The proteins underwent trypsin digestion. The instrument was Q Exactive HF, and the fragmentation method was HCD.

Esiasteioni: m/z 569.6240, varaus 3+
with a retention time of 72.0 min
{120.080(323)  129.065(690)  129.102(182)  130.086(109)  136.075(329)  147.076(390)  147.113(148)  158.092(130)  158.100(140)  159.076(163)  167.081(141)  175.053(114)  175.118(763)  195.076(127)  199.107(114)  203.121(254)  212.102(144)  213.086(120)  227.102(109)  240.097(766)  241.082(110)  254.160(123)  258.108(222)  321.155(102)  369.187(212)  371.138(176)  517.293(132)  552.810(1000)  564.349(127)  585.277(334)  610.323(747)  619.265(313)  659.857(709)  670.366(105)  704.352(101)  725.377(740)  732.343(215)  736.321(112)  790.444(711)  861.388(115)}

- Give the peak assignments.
  175.118	y1
564.349	y4
790.444	y6
517.293	y8 2+
552.810	y9 2+
610.323	y10 2+
659.857	y11 2+
725.377	y12 2+
258.108	b2
158.092	y1-NH3
321.155	y2-NH3
240.097	b2-H2O
241.082	b2-NH3
371.138	b3-H2O
159.076	internal AS
199.107	internal PE-CO
227.102	internal PE
254.160	internal RP
136.075	immonium Y

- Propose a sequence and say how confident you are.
  EQMVDASRPELLYR (almost certain, 99%)

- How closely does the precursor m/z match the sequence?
  Taking 569.6225 as the calculated m/z, the error equals +2.6 ppm.

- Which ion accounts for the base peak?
  Identity of m/z 552.810: y9 2+ - the last 9 residues (ASRPELLYR), charge 2+.

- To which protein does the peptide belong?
  Alpha-1,3-mannosyl-glycoprotein 2-beta-N-acetylglucosaminyltransferase (MGAT1, P26572), residues 247 to 260.